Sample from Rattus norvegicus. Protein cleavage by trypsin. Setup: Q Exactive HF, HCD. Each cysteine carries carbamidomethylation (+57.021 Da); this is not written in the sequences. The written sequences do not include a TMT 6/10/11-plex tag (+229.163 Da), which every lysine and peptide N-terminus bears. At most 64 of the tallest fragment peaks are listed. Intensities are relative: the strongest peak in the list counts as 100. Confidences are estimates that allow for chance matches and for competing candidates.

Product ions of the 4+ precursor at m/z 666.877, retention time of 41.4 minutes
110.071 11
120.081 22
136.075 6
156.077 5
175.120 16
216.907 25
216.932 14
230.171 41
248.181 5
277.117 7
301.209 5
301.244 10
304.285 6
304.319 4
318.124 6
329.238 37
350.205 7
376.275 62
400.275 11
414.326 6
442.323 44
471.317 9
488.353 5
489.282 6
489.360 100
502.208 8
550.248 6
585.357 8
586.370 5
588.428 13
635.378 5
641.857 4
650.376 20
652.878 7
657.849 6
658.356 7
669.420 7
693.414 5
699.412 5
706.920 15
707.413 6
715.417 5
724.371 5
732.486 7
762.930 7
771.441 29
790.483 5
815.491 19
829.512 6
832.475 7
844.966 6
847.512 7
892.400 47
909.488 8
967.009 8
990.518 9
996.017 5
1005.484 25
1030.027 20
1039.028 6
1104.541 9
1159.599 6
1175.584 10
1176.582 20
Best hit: AVANNQDKLEFEDGSVLK [0.99]
Molecular formula: C109[13C]12H197N26[15N]3O37 | Calculated monoisotopic mass: 2663.4739 Da | Explained intensity: 49% | Bond coverage: 14 of 17 | Termini: one end was not made by the enzyme | Order taken from the database: Q6-K8, G14-S15
Explained peaks:
110.071 11 ?
120.081 22 imm. F
136.075 6 ?
156.077 5 ?
175.120 16 ?
216.907 25 ?
216.932 14 ?
230.171 41 whole tag
248.181 5 ?
277.117 7 internal-EF
301.209 5 b1
301.244 10 ?
304.285 6 ?
304.319 4 ?
318.124 6 ?
329.238 37 ?
350.205 7 ?
376.275 62 y1
400.275 11 b2
414.326 6 ?
442.323 44 ?
471.317 9 b3
488.353 5 ?
489.282 6 ?
489.360 100 y2
502.208 8 ?
550.248 6 ?
585.357 8 b4
586.370 5 ?
588.428 13 y3
635.378 5 ?
641.857 4 b8-NH3++
650.376 20 b8++
652.878 7 ?
657.849 6 ?
658.356 7 ?
669.420 7 ?
693.414 5 ?
699.412 5 b5
706.920 15 b9++
707.413 6 ?
715.417 5 internal-DKLE
724.371 5 ?
732.486 7 y5
762.930 7 b10-NH3++
771.441 29 b10++
790.483 5 ?
815.491 19 ?
829.512 6 y6-H2O
832.475 7 ?
844.966 6 b11++
847.512 7 y6
892.400 47 ?
909.488 8 b12++
967.009 8 b13++
990.518 9 ?
996.017 5 ?
1005.484 25 ?
1030.027 20 b15-H2O++
1039.028 6 b15++
1104.541 9 ?
1159.599 6 ?
1175.584 10 ?
1176.582 20 ?